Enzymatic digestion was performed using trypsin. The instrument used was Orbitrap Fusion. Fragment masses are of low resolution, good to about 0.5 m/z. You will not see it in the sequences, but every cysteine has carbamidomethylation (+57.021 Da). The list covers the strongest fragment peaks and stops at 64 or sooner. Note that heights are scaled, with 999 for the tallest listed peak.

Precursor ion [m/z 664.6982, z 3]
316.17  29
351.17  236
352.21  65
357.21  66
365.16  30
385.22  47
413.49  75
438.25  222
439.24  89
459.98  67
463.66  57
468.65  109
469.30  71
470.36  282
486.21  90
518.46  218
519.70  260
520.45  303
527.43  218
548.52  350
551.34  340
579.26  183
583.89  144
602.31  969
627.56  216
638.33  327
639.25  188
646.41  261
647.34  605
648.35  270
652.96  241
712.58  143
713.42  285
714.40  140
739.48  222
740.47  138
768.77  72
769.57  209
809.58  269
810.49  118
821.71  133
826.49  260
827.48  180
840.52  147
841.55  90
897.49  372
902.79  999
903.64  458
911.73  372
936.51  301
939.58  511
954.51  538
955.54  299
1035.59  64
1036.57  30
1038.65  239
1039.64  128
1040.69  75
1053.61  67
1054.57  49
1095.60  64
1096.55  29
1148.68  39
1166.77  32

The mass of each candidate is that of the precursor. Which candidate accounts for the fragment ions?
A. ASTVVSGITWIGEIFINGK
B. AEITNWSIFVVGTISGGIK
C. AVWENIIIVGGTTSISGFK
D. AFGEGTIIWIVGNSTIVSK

AVWENIIIVGGTTSISGFK, listed as C.

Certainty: 99%
Peak identities: 351.17 is y3; 352.21 is y3 iso1; 357.21 is b3; 438.25 is y4; 439.24 is y4 iso1; 486.21 is b4; 518.46 is y11-18^2; 519.70 is b9^2; 527.43 is y11^2; 548.52 is b10^2; 551.34 is y5; 583.89 is y12^2; 627.56 is b12^2; 638.33 is y6; 712.58 is b14-18^2; 713.42 is b6; 714.40 is b6 iso1; 739.48 is y7; 740.47 is y7 iso1; 809.58 is y16-18^2 or b7-17; 821.71 is b16^2; 826.49 is b7; 840.52 is y8; 841.55 is y8 iso1; 897.49 is y9; 911.73 is y17^2; 939.58 is b8; 954.51 is y10; 955.54 is y10 iso1; 1035.59 is y11-18; 1038.65 is b9; 1039.64 is b9 iso1; 1053.61 is y11; 1054.57 is y11 iso1; 1095.60 is b10; 1096.55 is b10 iso1; 1148.68 is y12-18; 1166.77 is y12